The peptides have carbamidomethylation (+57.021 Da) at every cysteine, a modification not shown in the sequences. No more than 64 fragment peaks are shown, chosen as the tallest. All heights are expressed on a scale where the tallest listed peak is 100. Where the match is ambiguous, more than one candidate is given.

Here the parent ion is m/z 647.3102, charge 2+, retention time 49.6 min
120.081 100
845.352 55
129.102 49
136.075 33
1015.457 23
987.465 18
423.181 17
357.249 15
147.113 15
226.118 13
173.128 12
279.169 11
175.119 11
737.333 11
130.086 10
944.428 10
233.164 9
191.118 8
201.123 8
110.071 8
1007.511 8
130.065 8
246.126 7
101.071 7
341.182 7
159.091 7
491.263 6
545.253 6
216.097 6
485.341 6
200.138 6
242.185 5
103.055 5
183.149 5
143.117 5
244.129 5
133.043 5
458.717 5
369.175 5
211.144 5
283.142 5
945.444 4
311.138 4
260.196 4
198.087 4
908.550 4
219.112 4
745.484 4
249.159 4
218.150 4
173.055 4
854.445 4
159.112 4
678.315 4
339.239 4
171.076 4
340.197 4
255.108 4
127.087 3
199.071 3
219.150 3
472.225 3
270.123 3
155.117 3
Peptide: not identified
Precursor neutral mass: 1292.606 Da

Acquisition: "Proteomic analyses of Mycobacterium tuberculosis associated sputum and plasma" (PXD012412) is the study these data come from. Species listed for the study: Mycobacterium tuberculosis and Homo sapiens. Protease: trypsin. These are HCD spectra acquired on Q Exactive.